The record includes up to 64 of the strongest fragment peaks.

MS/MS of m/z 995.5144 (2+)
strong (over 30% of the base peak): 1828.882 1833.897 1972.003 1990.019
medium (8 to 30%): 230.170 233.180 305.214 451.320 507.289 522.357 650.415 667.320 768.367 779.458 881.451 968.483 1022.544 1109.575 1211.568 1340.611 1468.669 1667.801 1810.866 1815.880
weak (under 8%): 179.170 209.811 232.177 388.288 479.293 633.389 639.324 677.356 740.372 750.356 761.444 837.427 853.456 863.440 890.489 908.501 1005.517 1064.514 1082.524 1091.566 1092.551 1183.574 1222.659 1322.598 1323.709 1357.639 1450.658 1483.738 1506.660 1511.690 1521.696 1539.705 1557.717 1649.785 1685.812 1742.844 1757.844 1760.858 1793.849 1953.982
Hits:
- [TMTpro]-W[Oxidation]C[Carbamidomethyl]TISNEEQAK[TMTpro] (highly likely, 90%)
PTMs: a TMTpro tag on the N-terminus, oxidation on W1, carbamidomethylation on C2 and a TMTpro tag on K11; Calculated mass: 1989.0123 Da; Mass error: +1.0 ppm; Share of listed intensity explained: 65%; Backbone bonds with an ion: 10 of 10; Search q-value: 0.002; Order taken from the database: none
Labelled peaks:
305.214  cleaved tag
451.320  y1
479.293  a1
507.289  b1
522.357  y2
633.389  y3-NH3
639.324  a2
650.415  y3
667.320  b2
740.372  a3
750.356  b3-H2O
761.444  y4-H2O
768.367  b3
779.458  y4
853.456  a4
863.440  b4-H2O
881.451  b4
890.489  y5-H2O
908.501  y5
968.483  b5
1005.517  y6-NH3
1022.544  y6
1064.514  b6-H2O
1082.524  b6
1091.566  y7-H2O
1092.551  y7-NH3
1109.575  y7
1183.574  a7
1211.568  b7
1222.659  y8
1322.598  b8-H2O
1323.709  y9
1340.611  b8
1450.658  b9-H2O
1468.669  b9
1483.738  y10
1521.696  b10-H2O
1539.705  b10
1990.019  p

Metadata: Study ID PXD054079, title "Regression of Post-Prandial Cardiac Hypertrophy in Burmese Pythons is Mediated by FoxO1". Source organism: Python bivittatus. The peptides result from digestion with trypsin. Tandem mass spectra were obtained on Q Exactive HF-X. Where isotope peaks gave a fragment's charge, it was converted to its singly charged m/z.